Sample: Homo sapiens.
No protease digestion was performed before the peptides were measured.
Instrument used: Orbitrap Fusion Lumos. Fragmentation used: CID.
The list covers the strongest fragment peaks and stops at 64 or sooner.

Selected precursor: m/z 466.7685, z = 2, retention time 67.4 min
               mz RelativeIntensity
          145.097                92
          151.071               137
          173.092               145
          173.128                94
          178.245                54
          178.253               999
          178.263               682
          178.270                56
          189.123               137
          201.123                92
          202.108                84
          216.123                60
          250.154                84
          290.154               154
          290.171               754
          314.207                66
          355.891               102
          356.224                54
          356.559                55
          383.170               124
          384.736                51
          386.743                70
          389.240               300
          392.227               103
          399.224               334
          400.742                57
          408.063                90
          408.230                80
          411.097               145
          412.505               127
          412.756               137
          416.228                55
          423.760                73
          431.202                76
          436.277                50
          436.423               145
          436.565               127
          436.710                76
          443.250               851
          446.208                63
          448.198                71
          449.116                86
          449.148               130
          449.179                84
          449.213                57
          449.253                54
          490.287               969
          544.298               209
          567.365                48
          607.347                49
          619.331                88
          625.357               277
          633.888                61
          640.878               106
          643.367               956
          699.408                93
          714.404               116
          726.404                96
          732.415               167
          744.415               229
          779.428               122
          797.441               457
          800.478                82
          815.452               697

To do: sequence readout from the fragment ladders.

The precursor sits at m/z 466.7685 with charge 2+, so the neutral mass is 931.522 Da.

y ions: C-terminus first, starting mass water plus a proton (19.018):
y2 189.123: +170.105 = a gap (could be A + V, or G + L/I, in either order)
y3 290.171: +101.048 = T
y4 389.240: +99.069 = V
y5 490.287: +101.047 = T
y6 619.331: +129.044 = E
y7 732.415: +113.084 = L/I
Subtract the last y ion from the whole peptide (MH+): 200.11 = a gap (could be L/I + S, or T + V, in either order)

b ions: N-terminus first, starting mass one proton (1.007):
b2 201.123: +200.116 = a gap (could be L/I + S, or T + V, in either order)
b3 314.207: +113.084 = L/I
b4 443.250: +129.043 = E
b5 544.298: +101.048 = T
b6 643.367: +99.069 = V
b7 744.415: +101.048 = T
b8 815.452: +71.037 = A
From the final b ion to the full peptide (MH+, water subtracted): 99.07 = V

These steps get as far as [200.116]LETVTAV, leaving the gaps open. Any L could be I.

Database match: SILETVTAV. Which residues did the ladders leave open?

SI weighs 200.116, for the gap of 200.116.
Total: 931.523 Da calculated, 931.522 Da from the precursor.

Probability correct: 0.99
Matched peaks:
490.29 y5
643.37 b6
443.25 b4
290.17 y3
815.45 b8
797.44 b8-H2O
389.24 y4
625.36 b6-H2O
744.42 b7
544.30 b5
732.42 y7
173.09 internal TA
189.12 y2
714.40 y7-H2O
726.40 b7-H2O
173.13 a2
201.12 b2
145.10 internal TA-CO
619.33 y6
314.21 b3